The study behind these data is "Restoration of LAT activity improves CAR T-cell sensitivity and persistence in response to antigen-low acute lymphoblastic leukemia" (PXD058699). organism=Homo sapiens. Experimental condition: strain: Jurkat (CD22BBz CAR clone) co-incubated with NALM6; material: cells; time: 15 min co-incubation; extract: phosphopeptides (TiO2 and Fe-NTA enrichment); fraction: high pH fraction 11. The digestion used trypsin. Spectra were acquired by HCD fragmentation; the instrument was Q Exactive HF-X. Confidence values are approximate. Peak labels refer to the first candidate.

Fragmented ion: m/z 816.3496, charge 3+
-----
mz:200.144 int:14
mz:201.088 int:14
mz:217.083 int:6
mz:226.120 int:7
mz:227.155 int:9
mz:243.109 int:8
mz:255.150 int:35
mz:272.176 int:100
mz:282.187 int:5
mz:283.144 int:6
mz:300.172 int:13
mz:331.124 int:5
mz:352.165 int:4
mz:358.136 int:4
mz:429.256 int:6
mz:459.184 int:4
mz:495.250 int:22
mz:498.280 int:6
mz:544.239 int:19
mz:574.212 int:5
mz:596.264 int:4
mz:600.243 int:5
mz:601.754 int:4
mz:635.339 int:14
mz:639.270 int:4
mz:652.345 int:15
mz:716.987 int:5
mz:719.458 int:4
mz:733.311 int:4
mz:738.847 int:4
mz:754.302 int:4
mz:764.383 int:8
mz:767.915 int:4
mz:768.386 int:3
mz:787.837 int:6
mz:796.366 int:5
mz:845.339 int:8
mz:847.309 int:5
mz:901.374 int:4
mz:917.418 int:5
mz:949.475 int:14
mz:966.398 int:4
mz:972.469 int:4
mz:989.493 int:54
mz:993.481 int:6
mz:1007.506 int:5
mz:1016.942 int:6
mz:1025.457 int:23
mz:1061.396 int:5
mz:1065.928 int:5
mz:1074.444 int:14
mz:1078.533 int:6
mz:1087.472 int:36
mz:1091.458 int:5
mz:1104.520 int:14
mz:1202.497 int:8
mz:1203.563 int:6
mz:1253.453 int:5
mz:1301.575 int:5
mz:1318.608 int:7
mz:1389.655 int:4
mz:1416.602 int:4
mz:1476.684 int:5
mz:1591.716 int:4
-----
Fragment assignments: 282.187 [y2+ +TR[+6.0201]], 429.256 [y3+ +F], 596.264 [y4+ +S[+79.9663]], 733.311 [y5+ +H], 1087.472 [y8+ +PQE], 544.239 [y8++], 1202.497 [y9+ +D], 601.754 [y9++], 1301.575 [y10+ +V], 1416.602 [y11+ +D], 787.837 [y13++ +SA], 845.339 [y14++ +D], 966.398 [y16++ +NQ], 1074.444 [y18++ +SE], 300.172 [b2+ +WI], 498.280 [y4-H3PO4+], 635.339 [y5-H3PO4+], 764.383 [y6-H3PO4+], 989.493 [y8-H3PO4+], 495.250 [y8-H3PO4++], 1104.520 [y9-H3PO4+], 1318.608 [y11-H3PO4+], 1389.655 [y12-H3PO4+], 1476.684 [y13-H3PO4+], 738.847 [y13-H3PO4++], 1591.716 [y14-H3PO4+], 796.366 [y14-H3PO4++], 917.418 [y16-H3PO4++], 1025.457 [y18-H3PO4++], 1065.928 [y18-NH3++], 272.176 [a2+], 217.083 [int. SE], 226.120 [int. PQ], 243.109 [int. NQ], 331.124 [int. SEN], 358.136 [int. NQD], 459.184 [int. SENQ]
Match: WISENQDSADVDPQEHS[+79.9663]FTR[+6.0201] - confident, 98%
Modifications: phosphorylation on S17 and a heavy SILAC label on R20 | Molecular formula: C94[13C]6H146N29O41P | Theoretical neutral mass: 2446.0170 Da | Error: +4.1 ppm | Bonds covered: 12 of 19 | Protein: Probable E3 ubiquitin-protein ligase HERC1 (HERC1, Q15751) | Location: 1326-1345 | Species: Homo sapiens | Observed mass: 2446.027 Da